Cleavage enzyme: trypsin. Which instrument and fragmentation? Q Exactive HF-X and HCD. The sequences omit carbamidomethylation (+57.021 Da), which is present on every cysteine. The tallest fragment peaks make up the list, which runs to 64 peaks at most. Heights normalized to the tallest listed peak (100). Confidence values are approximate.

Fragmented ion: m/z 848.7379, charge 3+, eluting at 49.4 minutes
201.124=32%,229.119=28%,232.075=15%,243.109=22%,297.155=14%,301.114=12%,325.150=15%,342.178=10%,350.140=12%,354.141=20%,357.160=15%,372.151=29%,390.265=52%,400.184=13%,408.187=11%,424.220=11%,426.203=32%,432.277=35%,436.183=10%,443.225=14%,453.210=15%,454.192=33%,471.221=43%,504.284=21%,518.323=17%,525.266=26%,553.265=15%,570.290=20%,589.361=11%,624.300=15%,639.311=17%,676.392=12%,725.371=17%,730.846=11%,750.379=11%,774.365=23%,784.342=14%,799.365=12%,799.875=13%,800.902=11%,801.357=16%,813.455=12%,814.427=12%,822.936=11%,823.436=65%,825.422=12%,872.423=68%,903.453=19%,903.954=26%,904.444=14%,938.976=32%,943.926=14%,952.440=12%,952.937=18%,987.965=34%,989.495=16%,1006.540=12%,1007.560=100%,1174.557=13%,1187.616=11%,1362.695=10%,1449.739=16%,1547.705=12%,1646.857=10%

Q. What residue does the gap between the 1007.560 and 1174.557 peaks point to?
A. The gap is 166.997, which matches serine (S) with phosphorylation, residue mass 166.998.

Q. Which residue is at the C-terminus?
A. Lysine, K.

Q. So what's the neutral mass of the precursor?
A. (m/z − 1.00728) × 3 = 2543.192 Da.

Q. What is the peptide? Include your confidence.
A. VEGNAVACPVSSAQS[Phospho]PPHSAGAPAAK[Label:2H(4)], 98%

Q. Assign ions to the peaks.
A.
201.124: a2
229.119: b2
232.075: internal-AC
243.109: internal-GNA
297.155: internal-AGAP
301.114: internal-EGN
342.178: internal-GNAV
357.160: internal-CPV
372.151: internal-EGNA
390.265: y4
400.184: b4
443.225: a5
453.210: b5-H2O
454.192: b5-NH3
471.221: b5
504.284: y11++
518.323: y6
553.265: b6-NH3
570.290: b6
589.361: y7
624.300: b7-NH3
676.392: y8
725.371: y16-H3PO4++
730.846: y15++
774.365: y16++
801.357: b8
813.455: y9
823.436: y18-H3PO4++
872.423: y18++
903.453: y19-H3PO4++
903.954: y19-H3PO4++ 13C
938.976: y20-H3PO4++
943.926: y19-NH3++
952.440: y19++
952.937: y19++ 13C
987.965: y20++
1007.560: y11
1174.557: y12
1362.695: y15-H3PO4
1449.739: y16-H3PO4
1547.705: y16

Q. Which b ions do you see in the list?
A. b2, b4, b5, b6 and b8.

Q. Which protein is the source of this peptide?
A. Histone-lysine N-methyltransferase 2C (KMT2C, Q8NEZ4), residues 3744 to 3769.

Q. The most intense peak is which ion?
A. Identity of m/z 1007.560: y11 - the last 11 residues (PPHSAGAPAAK), charge 1+.